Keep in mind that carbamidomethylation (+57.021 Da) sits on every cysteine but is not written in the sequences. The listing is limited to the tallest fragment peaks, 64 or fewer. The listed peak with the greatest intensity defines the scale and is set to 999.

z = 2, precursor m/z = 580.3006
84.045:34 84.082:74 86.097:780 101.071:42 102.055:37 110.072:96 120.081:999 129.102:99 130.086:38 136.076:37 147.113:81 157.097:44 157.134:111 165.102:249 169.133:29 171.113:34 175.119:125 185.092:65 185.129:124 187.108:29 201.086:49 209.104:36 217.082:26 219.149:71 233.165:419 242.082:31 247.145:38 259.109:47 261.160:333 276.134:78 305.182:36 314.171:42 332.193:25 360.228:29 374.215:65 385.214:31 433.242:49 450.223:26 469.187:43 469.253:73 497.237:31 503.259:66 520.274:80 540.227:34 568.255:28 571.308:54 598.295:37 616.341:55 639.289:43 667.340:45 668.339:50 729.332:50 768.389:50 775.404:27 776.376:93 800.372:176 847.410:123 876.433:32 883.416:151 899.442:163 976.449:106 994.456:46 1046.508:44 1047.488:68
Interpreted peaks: 147.113 [y1], 332.193 [y3], 469.253 [y4], 598.295 [y5], 729.332 [y6], 800.372 [y7], 1046.508 [y9], 261.160 [b2], 360.228 [b3], 899.442 [b8], 450.223 [b8^2], 129.102 [y1-18], 130.086 [y1-17], 233.165 [a2], 171.113 [internal-VA], 209.104 [internal-HA], 219.149 [internal-FV-28], 247.145 [internal-FV], 469.187 [internal-AMEH], 84.045 [imm E-18], 84.082 [imm K-17], 86.097 [imm L/I], 102.055 [imm E], 110.072 [imm H], 120.081 [imm F]
ID: IFVAMEHANK
Assignment confidence: near certain, 99%
Mass error: +0.9 ppm; Share of listed intensity explained: 61%; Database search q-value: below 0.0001; Protein's organism: Myxococcus xanthus; Precursor neutral mass: 1158.587 Da
Likely co-fragmented peptide: IAEACLEGAAR (2+), giving 175.119 [y1], 185.129 [b2], 314.171 [b3], 374.215 [y4], 503.259 [y5], 616.341 [y6], 776.376 [y7], 847.410 [y8], 976.449 [y9], 1047.488 [y10]

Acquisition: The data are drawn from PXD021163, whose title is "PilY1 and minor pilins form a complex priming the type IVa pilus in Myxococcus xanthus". The sample was prepared from Myxococcus xanthus DK 1622. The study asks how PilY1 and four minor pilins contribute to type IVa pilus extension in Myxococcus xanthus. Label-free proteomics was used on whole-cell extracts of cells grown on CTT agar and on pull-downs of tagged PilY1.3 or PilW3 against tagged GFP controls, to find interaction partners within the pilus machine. Sample details: strain: DK1622 derivative. The peptides come from proteins digested with trypsin. The instrument used was Q Exactive.